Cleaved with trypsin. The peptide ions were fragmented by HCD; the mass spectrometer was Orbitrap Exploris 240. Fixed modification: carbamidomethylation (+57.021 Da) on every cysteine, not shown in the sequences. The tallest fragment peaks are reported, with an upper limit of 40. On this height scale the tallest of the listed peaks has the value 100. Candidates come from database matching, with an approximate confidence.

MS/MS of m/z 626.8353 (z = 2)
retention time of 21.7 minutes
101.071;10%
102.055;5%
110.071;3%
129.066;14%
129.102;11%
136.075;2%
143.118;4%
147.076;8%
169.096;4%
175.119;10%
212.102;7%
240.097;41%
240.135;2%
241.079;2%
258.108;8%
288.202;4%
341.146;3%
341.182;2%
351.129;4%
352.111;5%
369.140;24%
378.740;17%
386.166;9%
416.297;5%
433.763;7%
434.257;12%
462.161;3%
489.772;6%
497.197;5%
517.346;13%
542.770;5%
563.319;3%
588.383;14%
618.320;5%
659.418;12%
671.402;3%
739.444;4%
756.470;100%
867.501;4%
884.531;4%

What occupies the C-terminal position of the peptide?
R = arginine.

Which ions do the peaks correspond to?
101.071 [immonium Q] | 102.055 [immonium E] | 169.096 [internal-PA] | 175.119 [y1] | 212.102 [a2] | 240.097 [b2] | 240.135 [internal-PAA] | 258.108 [internal-QE] | 288.202 [y2] | 341.146 [a3] | 341.182 [internal-PAAT] | 351.129 [b3-H2O] | 352.111 [b3-NH3] | 369.140 [b3] | 378.740 [y7^2] | 386.166 [internal-QEQ] | 416.297 [y3] | 433.763 [y8-H2O^2] | 434.257 [y8-NH3^2] | 497.197 [b4] | 517.346 [y4] | 588.383 [y5] | 618.320 [parent-NH3^2] | 659.418 [y6] | 739.444 [y7-NH3] | 756.470 [y7] | 867.501 [y8-NH3] | 884.531 [y8]

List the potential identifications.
{"[Gln->pyro-Glu]-QQEQPAATKIR": 0.99}

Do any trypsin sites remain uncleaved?
Uncut after K9; total 1.

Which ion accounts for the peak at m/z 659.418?
m/z 659.418 is due to y6, that is, the last 6 residues (AATKIR), charge 1+.

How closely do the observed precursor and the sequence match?
The theoretical m/z is 626.8359, which gives an error of -0.9 ppm.

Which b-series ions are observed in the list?
b2, b3 and b4.